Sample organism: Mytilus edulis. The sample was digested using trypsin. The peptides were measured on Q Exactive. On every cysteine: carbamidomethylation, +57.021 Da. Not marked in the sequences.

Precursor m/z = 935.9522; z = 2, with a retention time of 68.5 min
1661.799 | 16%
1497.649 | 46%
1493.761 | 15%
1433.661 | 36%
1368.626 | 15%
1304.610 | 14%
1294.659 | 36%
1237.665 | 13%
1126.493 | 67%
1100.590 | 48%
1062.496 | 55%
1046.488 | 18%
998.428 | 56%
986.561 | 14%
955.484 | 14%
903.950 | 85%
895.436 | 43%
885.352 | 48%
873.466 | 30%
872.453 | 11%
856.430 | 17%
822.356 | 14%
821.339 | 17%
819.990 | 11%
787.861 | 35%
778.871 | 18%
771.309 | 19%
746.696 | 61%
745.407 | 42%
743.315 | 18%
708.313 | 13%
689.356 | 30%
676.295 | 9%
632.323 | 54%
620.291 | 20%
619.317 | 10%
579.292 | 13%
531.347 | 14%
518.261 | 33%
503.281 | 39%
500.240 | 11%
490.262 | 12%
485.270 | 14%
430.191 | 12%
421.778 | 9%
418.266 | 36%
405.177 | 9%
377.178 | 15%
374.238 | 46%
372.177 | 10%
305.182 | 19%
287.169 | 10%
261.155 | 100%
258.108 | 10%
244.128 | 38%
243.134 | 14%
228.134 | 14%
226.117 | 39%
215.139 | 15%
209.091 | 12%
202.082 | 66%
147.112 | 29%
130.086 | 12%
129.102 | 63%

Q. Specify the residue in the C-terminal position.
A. Lysine, i.e. K.

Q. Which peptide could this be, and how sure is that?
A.
- SNLDM(ox)GHNLQLEELNK: 99%

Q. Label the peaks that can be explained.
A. 129.10 = y1-18 | 130.09 = y1-17 | 147.11 = y1 | 202.08 = b2 | 215.14 = int. LE-28 | 228.13 = int. NL | 243.13 = int. LE | 244.13 = y2-17 | 261.16 = y2 | 287.17 = a3 | 372.18 = int. LEE | 374.24 = y3 | 430.19 = b4 | 485.27 = y4-18 | 503.28 = y4 | 620.29 = b11^2 | 632.32 = y5 | 676.30 = b12-17^2 | 743.32 = a7 | 745.41 = y6 | 771.31 = b7 | 778.87 = y13^2 | 856.43 = y7-17 | 873.47 = y7 | 885.35 = b8 | 903.95 = p-64^2 | 998.43 = b9 | 1062.50 = b10-64 | 1100.59 = y9 | 1126.49 = b10 | 1294.66 = y11 | 1368.63 = b12 | 1433.66 = b13-64 | 1497.65 = b13